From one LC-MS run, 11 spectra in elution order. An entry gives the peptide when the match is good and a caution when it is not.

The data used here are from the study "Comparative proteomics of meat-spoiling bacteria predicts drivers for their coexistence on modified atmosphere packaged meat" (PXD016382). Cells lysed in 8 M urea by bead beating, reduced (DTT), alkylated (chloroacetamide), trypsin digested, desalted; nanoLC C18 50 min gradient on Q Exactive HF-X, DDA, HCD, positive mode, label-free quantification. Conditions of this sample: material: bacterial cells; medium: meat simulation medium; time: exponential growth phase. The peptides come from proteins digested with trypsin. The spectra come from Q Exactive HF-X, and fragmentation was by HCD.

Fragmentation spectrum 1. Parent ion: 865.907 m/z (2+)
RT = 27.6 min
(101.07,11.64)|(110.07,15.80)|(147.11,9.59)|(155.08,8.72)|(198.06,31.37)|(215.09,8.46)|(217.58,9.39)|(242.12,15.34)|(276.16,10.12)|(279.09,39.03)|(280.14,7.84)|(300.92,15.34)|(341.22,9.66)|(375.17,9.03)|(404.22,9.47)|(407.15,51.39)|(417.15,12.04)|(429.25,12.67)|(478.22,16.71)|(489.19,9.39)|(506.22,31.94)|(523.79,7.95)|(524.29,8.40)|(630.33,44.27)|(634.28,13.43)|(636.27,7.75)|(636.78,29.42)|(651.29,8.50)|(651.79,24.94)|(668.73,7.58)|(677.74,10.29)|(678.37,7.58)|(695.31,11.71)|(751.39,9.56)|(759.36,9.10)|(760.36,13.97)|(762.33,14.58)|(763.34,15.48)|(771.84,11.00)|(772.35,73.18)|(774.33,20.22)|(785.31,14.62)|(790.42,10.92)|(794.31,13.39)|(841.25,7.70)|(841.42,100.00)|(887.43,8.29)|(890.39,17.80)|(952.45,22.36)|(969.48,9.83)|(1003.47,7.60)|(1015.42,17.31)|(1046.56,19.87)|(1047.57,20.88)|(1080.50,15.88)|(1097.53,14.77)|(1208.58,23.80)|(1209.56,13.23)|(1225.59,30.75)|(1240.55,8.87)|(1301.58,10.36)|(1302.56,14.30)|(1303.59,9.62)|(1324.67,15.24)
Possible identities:
#1 M[Oxidation]MQVQQQPNPEQEK (confidence 0.65)
#2 MM[Oxidation]QVQQQPNPEQEK (confidence 0.35)
Positional isomers that this scan does not fully resolve.
Peak identities for the first candidate:
147.11	y1
276.16	y2
404.22	y3
841.42	y7
969.48	y8
1097.53	y9
1225.59	y10
1324.67	y11
279.09	b2
407.15	b3
506.22	b4
634.28	b5
762.33	b6
890.39	b7
952.45	y8-NH3
1080.50	y9-NH3
1208.58	y10-NH3
215.09	b2-CH4SO
489.19	b4-NH3
478.22	a4
695.31	PNPEQE internal
101.07	Q immonium

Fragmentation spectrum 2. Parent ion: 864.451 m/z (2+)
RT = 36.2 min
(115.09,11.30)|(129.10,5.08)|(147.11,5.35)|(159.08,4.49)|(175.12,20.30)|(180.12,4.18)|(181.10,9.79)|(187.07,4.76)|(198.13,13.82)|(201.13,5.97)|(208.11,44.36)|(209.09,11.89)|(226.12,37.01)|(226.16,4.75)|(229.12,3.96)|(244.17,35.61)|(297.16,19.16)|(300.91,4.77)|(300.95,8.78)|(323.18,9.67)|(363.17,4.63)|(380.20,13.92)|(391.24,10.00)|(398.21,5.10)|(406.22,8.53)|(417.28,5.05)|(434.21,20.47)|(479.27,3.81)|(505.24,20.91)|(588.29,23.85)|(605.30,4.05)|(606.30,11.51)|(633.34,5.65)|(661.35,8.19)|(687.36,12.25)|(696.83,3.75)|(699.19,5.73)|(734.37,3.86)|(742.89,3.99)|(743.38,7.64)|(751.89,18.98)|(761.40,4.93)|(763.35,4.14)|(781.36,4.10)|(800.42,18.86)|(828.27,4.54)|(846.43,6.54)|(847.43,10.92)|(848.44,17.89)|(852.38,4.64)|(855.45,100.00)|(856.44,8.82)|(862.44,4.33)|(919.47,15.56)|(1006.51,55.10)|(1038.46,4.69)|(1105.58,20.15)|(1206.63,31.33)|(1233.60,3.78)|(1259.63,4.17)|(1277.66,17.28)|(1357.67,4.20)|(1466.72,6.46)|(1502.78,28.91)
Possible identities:
#1 QPPQATVSASQQNFPK (confidence 0.99)
Bonds covered: 14 of 15
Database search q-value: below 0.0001
Protein's organism: Leuconostoc gasicomitatum
Peak identities:
147.11	y1
244.17	y2
391.24	y3
633.34	y5
761.40	y6
848.44	y7
919.47	y8
1006.51	y9
1105.58	y10
1206.63	y11
1277.66	y12
1502.78	y14
751.89	y14++
800.42	y15++
226.12	b2
323.18	b3
129.10	y1-H2O
226.16	y2-H2O
742.89	y14-H2O++
743.38	y14-NH3++
208.11	b2-H2O
209.09	b2-NH3
434.21	b4-NH3
505.24	b5-NH3
606.30	b6-NH3
1466.72	b14-H2O
198.13	a2
855.45	parent-H2O++
159.08	SA internal
201.13	TV internal
297.16	PQA internal
398.21	PQAT internal

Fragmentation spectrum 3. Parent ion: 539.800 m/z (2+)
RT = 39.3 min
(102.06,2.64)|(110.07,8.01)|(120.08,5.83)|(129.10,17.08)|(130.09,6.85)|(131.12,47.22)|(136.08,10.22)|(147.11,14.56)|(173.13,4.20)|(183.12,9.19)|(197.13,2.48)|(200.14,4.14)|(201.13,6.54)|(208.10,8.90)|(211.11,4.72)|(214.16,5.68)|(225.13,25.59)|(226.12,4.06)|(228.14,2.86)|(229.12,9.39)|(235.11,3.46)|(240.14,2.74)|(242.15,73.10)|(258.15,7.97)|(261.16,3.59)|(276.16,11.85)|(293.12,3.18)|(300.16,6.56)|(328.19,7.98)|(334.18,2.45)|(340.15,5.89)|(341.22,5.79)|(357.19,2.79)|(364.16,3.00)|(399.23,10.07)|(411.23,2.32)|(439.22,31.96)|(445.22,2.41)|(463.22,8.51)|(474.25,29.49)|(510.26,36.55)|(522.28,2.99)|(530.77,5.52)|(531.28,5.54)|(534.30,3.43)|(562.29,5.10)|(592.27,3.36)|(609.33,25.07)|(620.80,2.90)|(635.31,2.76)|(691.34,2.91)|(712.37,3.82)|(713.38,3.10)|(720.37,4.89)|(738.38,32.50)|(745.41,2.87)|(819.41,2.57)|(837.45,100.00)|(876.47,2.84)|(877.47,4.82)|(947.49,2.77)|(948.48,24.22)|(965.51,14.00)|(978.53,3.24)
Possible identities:
#1 IQVEVAYEK (confidence 0.99)
Bonds covered: 8 of 8
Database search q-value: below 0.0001
Peak identities:
147.11	y1
276.16	y2
439.22	y3
510.26	y4
609.33	y5
738.38	y6
837.45	y7
965.51	y8
242.15	b2
341.22	b3
129.10	y1-H2O
130.09	y1-NH3
258.15	y2-H2O
720.37	y6-H2O
947.49	y8-H2O
948.48	y8-NH3
474.25	y8-H2O++
225.13	b2-NH3
214.16	a2
201.13	VE-CO internal
211.11	VE-H2O internal
229.12	VE internal
235.11	AY internal
293.12	YE internal
300.16	EVA internal
328.19	VEV internal
334.18	VAY internal
364.16	AYE internal
399.23	VEVA internal
463.22	EVAY internal
102.06	E immonium
136.08	Y immonium

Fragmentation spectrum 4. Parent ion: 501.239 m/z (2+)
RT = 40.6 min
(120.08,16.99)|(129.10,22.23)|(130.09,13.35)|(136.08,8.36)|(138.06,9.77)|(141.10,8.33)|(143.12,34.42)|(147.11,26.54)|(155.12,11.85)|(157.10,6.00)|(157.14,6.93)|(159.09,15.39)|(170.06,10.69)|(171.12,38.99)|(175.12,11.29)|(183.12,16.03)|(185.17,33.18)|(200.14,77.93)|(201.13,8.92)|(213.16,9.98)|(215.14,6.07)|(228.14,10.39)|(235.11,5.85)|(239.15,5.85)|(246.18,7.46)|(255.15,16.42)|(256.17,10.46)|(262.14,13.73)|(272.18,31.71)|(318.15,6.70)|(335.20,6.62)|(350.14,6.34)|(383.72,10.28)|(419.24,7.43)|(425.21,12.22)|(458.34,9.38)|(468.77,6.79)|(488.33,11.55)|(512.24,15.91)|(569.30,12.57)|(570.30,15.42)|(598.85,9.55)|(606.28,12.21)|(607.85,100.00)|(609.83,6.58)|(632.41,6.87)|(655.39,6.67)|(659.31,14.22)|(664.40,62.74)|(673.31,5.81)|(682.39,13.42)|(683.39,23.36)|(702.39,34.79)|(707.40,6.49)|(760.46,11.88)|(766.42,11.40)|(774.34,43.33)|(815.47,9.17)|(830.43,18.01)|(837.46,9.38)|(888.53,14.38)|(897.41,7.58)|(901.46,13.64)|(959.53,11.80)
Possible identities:
#1 NIDFSYDK (confidence 0.99)
Bonds covered: 6 of 7
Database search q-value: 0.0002
Peak identities:
147.11	y1
262.14	y2
425.21	y3
512.24	y4
659.31	y5
774.34	y6
228.14	b2
129.10	y1-H2O
130.09	y1-NH3
200.14	a2
350.14	DFS internal
120.08	F immonium
136.08	Y immonium
Probable co-eluting peptide: VAM[Oxidation]LSFSTK, charge 2, m/z 500.27; its peaks: b2 171.12, b3 318.15, y3 335.20, y5 569.30, y6 682.39

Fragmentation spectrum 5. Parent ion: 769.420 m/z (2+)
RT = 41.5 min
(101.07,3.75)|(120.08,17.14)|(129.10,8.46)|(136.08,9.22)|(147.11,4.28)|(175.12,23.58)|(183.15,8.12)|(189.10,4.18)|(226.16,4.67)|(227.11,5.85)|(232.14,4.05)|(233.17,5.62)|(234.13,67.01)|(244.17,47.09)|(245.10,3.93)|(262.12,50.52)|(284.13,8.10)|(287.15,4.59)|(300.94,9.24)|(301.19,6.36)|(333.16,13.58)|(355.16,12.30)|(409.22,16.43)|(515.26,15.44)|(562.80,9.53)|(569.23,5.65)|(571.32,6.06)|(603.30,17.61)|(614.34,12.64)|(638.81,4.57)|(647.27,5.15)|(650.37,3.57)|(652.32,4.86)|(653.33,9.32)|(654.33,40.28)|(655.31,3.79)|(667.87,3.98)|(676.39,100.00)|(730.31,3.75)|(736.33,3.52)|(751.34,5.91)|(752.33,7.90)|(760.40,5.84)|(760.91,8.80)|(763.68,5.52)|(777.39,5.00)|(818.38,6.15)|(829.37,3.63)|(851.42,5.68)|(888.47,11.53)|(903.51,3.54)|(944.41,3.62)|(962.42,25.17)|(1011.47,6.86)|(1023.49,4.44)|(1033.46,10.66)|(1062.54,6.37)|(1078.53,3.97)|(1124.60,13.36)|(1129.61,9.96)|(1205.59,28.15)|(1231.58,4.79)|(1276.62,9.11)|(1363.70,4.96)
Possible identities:
#1 GEPIPRPGVPESFR (confidence 0.90)
Bonds covered: 6 of 13
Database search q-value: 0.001
Peak identities:
175.12	y1
409.22	y3
888.47	y8
676.39	y12++
284.13	b3
650.37	b6
903.51	b9
1129.61	b11
1124.60	y10-NH3
562.80	y10-NH3++
667.87	y12-NH3++
760.91	parent-NH3++
120.08	F immonium
Probable co-eluting peptide: QWM[Oxidation]EEVKEPNDQYVGPEGR, charge 3, m/z 769.69; its peaks: y2 232.14, y5 515.26, y6 614.34, y7 777.39, y11 1231.58

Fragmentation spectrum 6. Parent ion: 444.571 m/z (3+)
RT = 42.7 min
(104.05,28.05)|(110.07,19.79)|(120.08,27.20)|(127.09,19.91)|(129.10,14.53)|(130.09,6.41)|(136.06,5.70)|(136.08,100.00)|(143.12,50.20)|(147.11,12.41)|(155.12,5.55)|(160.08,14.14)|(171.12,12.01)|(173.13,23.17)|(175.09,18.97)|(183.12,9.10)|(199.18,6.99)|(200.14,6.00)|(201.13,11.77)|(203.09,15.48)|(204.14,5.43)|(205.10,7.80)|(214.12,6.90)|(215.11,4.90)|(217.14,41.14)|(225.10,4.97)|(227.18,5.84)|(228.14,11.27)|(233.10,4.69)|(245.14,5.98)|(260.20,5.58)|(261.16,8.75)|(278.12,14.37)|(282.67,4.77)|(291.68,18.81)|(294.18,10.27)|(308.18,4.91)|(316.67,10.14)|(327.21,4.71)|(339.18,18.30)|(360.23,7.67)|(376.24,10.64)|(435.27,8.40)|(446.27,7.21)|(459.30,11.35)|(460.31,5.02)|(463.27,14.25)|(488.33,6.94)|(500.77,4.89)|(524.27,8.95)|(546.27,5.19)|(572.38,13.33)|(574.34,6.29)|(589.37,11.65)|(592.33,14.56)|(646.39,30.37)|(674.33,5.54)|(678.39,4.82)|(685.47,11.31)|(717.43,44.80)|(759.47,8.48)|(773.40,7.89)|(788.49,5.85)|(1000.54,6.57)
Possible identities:
#1 MTVNLVQHDFK (confidence 0.99)
Bonds covered: 7 of 10
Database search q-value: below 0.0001
Protein's organism: Leuconostoc gasicomitatum
Peak identities:
147.11	y1
294.18	y2
546.27	y4
674.33	y5
773.40	y6
1000.54	y8
500.77	y8++
233.10	b2
129.10	y1-H2O
130.09	y1-NH3
205.10	a2
104.05	M immonium
110.07	H immonium
120.08	F immonium

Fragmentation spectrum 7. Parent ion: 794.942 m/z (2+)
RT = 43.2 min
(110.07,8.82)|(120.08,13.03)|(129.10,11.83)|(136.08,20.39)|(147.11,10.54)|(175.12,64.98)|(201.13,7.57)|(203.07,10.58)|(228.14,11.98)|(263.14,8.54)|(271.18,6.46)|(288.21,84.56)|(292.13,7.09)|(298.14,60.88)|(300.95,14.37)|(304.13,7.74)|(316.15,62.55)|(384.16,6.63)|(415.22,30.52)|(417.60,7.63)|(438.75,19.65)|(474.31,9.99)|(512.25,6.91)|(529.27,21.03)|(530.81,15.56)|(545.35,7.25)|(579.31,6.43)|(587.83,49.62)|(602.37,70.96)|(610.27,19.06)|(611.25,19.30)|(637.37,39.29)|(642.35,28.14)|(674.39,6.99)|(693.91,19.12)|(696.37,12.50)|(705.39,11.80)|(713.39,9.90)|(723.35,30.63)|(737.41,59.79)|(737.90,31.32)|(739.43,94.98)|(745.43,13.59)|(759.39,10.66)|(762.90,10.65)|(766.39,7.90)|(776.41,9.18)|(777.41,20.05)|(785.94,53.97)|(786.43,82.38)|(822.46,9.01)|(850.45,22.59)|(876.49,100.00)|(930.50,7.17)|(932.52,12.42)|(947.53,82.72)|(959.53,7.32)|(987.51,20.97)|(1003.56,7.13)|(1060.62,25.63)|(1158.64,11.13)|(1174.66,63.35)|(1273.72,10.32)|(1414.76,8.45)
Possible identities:
#1 DSLVNLAHHGASVIR (confidence 0.99)
Bonds covered: 12 of 14
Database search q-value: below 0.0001
Peak identities:
175.12	y1
288.21	y2
474.31	y4
545.35	y5
602.37	y6
739.43	y7
876.49	y8
438.75	y8++
947.53	y9
1060.62	y10
530.81	y10++
1174.66	y11
587.83	y11++
1273.72	y12
637.37	y12++
693.91	y13++
203.07	b2
316.15	b3
415.22	b4
529.27	b5
642.35	b6
713.39	b7
850.45	b8
987.51	b9
1414.76	b14
271.18	y2-NH3
930.50	y9-NH3
579.31	y11-NH3++
298.14	b3-H2O
512.25	b5-NH3
696.37	b7-NH3
822.46	a8
959.53	a9
785.94	parent-H2O++
786.43	parent-NH3++
201.13	SL internal
228.14	NL internal
110.07	H immonium

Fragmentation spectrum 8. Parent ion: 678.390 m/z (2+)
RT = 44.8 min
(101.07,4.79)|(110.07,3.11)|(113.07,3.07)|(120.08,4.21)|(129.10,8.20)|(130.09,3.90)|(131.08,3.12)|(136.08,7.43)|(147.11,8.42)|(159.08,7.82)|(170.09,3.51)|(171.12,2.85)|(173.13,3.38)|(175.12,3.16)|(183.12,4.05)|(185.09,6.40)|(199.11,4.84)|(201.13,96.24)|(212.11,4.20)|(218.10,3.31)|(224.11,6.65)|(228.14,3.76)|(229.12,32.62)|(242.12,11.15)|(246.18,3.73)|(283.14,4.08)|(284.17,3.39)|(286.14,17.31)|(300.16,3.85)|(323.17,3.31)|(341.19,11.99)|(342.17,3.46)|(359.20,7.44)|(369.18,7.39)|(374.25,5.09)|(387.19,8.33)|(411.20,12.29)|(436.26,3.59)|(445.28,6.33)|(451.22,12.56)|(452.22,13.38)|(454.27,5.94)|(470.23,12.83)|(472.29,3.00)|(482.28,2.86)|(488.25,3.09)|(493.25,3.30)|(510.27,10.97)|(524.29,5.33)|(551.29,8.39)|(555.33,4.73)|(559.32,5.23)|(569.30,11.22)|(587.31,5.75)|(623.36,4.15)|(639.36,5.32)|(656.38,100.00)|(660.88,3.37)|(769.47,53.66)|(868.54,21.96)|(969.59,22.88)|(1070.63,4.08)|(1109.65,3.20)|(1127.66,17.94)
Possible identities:
#1 DIGTTVLPNAQVK (confidence 0.99)
Bonds covered: 11 of 12
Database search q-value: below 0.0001
Peak identities:
147.11	y1
246.18	y2
374.25	y3
445.28	y4
559.32	y5
656.38	y6
769.47	y7
868.54	y8
969.59	y9
1070.63	y10
1127.66	y11
229.12	b2
286.14	b3
387.19	b4
488.25	b5
587.31	b6
129.10	y1-H2O
130.09	y1-NH3
639.36	y6-NH3
1109.65	y11-H2O
555.33	y11-H2O++
369.18	b4-H2O
470.23	b5-H2O
569.30	b6-H2O
201.13	a2
359.20	a4
131.08	GT-CO internal
159.08	GT internal
171.12	IG internal
212.11	PN internal
228.14	QV internal
283.14	PNA internal
411.20	PNAQ internal
510.27	PNAQV internal
101.07	Q immonium

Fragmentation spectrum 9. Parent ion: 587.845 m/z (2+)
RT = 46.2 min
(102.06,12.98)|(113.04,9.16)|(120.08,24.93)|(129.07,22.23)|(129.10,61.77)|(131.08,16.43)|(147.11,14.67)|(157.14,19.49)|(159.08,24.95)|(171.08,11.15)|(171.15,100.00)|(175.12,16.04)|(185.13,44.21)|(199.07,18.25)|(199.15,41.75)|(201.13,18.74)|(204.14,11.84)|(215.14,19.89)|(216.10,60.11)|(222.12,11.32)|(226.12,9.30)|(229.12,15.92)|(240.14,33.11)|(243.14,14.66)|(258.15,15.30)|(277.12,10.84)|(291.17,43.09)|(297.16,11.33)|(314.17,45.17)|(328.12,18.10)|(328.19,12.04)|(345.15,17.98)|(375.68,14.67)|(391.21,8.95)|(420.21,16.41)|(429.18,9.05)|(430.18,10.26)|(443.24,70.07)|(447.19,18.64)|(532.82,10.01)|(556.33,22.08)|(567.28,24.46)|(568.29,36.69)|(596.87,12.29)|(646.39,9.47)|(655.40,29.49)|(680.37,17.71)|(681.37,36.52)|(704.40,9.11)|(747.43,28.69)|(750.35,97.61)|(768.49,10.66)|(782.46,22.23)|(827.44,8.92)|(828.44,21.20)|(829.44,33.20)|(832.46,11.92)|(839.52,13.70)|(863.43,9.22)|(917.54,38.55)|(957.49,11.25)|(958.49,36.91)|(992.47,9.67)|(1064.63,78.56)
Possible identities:
#1 SAVGLTVDSVVK (confidence 0.90)
Bonds covered: 5 of 11
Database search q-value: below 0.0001
Peak identities:
147.11	y1
646.39	y6
747.43	y7
917.54	y9
159.08	b2
258.15	b3
129.10	y1-H2O
240.14	b3-H2O
297.16	b4-H2O
131.08	a2
Probable co-eluting peptide: VVELEKPQAIVIPGNR, charge 3, m/z 588.02; its peaks: y1 175.12, b2 199.15, b3 328.19, y4 443.24, y5 556.33, y6 655.40, y7 768.49, y8 839.52, y10 1064.63

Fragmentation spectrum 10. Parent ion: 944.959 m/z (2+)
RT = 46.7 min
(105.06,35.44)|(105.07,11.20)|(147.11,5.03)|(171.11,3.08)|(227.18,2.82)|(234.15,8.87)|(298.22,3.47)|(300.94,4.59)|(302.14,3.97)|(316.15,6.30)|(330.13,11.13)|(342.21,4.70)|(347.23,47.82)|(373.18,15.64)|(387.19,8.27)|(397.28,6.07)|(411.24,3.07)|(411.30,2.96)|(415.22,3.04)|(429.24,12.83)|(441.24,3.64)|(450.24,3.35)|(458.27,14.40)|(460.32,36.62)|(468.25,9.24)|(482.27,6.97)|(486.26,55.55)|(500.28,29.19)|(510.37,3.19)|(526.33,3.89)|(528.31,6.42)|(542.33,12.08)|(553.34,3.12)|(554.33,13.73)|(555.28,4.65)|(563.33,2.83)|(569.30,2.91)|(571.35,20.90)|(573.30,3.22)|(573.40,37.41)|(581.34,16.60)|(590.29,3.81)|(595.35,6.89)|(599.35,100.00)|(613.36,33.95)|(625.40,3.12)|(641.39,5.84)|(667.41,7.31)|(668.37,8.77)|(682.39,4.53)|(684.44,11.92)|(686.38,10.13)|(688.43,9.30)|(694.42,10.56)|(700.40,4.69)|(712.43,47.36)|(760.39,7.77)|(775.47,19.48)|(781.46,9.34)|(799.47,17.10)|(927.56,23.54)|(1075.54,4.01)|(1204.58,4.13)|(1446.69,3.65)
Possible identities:
#1 DDVLNQEDSLGLNEAEK (confidence 0.90)
Bonds covered: 7 of 16
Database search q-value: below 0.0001
Protein's organism: Leuconostoc gasicomitatum
Peak identities:
147.11	y1
590.29	y5
760.39	y7
1075.54	y10
1204.58	y11
1446.69	y13
330.13	b3
302.14	a3

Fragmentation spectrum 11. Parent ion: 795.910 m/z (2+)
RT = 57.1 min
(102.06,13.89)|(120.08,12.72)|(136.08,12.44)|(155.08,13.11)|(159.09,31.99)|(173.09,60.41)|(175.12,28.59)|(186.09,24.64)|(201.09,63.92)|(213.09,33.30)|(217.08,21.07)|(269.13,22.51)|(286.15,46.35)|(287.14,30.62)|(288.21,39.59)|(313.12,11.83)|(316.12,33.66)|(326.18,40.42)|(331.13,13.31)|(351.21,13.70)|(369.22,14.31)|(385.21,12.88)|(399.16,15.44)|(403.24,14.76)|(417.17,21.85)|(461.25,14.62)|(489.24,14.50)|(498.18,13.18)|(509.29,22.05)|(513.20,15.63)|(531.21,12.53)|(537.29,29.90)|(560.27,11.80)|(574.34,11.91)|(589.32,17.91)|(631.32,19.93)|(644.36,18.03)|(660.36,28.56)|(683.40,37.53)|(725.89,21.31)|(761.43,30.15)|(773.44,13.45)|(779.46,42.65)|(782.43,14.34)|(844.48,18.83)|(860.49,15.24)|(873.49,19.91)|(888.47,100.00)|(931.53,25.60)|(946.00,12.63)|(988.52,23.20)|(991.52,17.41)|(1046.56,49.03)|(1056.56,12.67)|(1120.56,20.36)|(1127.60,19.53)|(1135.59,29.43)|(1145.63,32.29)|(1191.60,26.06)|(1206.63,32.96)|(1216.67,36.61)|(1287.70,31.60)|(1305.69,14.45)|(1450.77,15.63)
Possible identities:
#1 GQTLAEM[Oxidation]ALAWDLR (confidence 0.99)
Bonds covered: 12 of 13
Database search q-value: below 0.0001
Peak identities:
175.12	y1
288.21	y2
403.24	y3
589.32	y4
660.36	y5
773.44	y6
844.48	y7
991.52	y8
1120.56	y9
1191.60	y10
186.09	b2
287.14	b3
1056.56	y9-CH4SO
1127.60	y10-CH4SO
269.13	b3-H2O
102.06	E immonium
159.09	W immonium
Probable co-eluting peptide: DGIVAFDGEIASLQR, charge 2, m/z 795.92; its peaks: b3 286.15, b4 385.21, y5 574.34, y8 873.49, y9 988.52, y10 1135.59, y11 1206.63, y12 1305.69